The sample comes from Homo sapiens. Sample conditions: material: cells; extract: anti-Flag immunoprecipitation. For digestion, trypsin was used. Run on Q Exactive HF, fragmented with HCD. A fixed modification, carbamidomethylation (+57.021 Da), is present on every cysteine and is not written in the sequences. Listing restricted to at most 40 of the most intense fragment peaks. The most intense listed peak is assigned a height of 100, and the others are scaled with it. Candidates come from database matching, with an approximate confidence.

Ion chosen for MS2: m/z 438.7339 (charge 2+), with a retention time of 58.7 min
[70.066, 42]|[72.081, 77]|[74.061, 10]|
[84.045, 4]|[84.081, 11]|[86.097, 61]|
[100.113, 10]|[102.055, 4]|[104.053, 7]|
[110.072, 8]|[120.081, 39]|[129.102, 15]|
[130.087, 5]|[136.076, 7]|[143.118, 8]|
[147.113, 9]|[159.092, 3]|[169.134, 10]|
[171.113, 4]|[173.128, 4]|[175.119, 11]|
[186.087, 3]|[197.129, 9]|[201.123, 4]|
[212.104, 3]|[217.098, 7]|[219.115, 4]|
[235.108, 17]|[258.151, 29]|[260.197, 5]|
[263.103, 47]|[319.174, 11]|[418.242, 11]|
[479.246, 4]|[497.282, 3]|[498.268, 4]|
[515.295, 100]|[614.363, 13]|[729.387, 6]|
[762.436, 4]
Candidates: {"FDVPVGSR": "99%"}
Formula: C39H61N11O12; Monoisotopic mass: 875.4501 Da; Intensity explained: 68%; Backbone bonds with an ion: 6 of 7; Source protein: NADH dehydrogenase [ubiquinone] iron-sulfur protein 2, mitochondrial (NDUFS2, O75306); Position in protein: 316-323; Taxon: Homo sapiens; Observed mass: 875.453 Da; Peptide ends: one end was not made by the enzyme; Residues the ladder does not order: G6-S7
Ion assignments: y1 (175.119) | y3 (319.174) | y4 (418.242) | y5 (515.295) | y5++ (258.151) | y6 (614.363) | y7 (729.387) | b2 (263.103) | y5-H2O (497.282) | y5-NH3 (498.268) | a2 (235.108) | int VP-CO (169.134) | int VP (197.129) | Imm-P (70.066) | Imm-V (72.081) | Imm-F (120.081)